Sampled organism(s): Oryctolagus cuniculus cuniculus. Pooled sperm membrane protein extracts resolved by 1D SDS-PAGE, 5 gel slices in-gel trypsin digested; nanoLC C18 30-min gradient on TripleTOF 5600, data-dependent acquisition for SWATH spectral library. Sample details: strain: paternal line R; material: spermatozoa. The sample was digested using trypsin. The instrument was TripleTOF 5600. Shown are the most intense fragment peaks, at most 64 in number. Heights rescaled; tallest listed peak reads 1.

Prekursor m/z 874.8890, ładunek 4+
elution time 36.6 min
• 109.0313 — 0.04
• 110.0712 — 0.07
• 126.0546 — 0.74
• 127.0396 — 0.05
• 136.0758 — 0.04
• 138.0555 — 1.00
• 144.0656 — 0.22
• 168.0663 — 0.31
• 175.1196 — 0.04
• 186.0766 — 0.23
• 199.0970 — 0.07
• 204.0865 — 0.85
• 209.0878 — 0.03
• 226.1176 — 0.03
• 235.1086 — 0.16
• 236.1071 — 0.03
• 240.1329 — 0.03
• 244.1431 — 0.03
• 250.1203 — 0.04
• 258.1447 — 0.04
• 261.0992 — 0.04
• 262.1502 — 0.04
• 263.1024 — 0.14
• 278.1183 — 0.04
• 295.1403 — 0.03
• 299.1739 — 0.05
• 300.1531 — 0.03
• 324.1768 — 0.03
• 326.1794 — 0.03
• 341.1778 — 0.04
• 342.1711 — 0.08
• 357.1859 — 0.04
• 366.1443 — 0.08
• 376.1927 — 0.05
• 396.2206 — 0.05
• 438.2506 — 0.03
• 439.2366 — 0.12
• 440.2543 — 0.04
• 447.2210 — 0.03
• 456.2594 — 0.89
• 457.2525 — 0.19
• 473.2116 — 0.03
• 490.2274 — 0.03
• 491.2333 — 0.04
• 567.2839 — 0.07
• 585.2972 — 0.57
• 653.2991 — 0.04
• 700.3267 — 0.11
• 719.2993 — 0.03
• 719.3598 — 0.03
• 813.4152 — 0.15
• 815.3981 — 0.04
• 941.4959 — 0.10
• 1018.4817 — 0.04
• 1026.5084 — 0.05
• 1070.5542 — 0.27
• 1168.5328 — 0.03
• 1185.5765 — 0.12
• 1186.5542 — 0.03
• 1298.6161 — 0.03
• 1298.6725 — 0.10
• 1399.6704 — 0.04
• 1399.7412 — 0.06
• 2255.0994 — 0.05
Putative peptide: DFLNYTLDEKLDEPPSR, glycosylated (about 1445 Da of glycan, composition uncertain) - fairly confident
Neutral mass: 3495.527 Da
Fragment ions:
136.0758,immonium Y
138.0555,ox HexNAc fragment
144.0656,ox HexNAc fragment
168.0663,ox HexNAc-2H2O
175.1196,y1
186.0766,ox HexNAc-H2O
204.0865,ox HexNAc
235.1086,a2
240.1329,int EK-18
244.1431,y2-18
258.1447,int EK
262.1502,y2
263.1024,b2
342.1711,y3-17
366.1443,ox HexHexNAc
376.1927,b3
438.2506,y4-18
439.2366,y4-17
456.2594,y4
473.2116,b4-17
490.2274,b4
567.2839,y5-18
585.2972,y5
653.2991,b5
700.3267,y6
813.4152,y7
941.4959,y8
1026.5084,Y0^2+
1070.5542,y9
1168.5328,y10-17
1185.5765,y10
1298.6725,y11
2255.0994,Y1